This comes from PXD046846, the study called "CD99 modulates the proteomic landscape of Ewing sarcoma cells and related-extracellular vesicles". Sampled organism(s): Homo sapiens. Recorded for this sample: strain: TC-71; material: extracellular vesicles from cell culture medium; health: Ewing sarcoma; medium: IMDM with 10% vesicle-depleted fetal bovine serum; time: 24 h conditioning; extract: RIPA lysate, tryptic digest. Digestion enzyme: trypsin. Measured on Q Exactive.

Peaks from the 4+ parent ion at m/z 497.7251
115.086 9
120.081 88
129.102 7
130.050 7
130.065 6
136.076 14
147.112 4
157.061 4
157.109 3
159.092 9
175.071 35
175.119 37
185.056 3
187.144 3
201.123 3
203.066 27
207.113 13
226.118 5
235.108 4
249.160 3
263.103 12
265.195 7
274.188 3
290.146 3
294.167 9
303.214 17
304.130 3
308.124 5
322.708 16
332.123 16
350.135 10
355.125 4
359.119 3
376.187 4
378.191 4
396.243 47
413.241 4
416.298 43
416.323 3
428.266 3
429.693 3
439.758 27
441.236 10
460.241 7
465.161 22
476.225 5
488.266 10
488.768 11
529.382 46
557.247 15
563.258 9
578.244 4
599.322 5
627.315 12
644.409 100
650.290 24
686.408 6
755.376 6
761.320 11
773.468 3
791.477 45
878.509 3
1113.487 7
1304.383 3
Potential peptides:
1. RHFWQQDDPQSSWDR, probability 0.99
Modified residues: none; Calculated monoisotopic mass: 1986.8721 Da; Mass error: -0.4 ppm; Matched intensity: 30%; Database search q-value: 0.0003; Protein: Apolipoprotein A-I (APOA1, P15497); Location: 19-33; Specificity: one end was not made by the enzyme
Fragment ions: 120.081 is imm F; 157.109 is y_1-H2O; 159.092 is imm W; 175.119 is y_1; 290.146 is y_2; 294.167 is b_2; 359.119 is int. QDD; 378.191 is b_5++; 413.241 is a_3; 429.693 is y_7-NH3++; 441.236 is b_3; 476.225 is y_3; 557.247 is b_8++; 563.258 is y_4; 599.322 is a_4; 627.315 is b_4; 650.290 is y_5; 755.376 is b_5; 761.320 is y_6-NH3; 1113.487 is b_8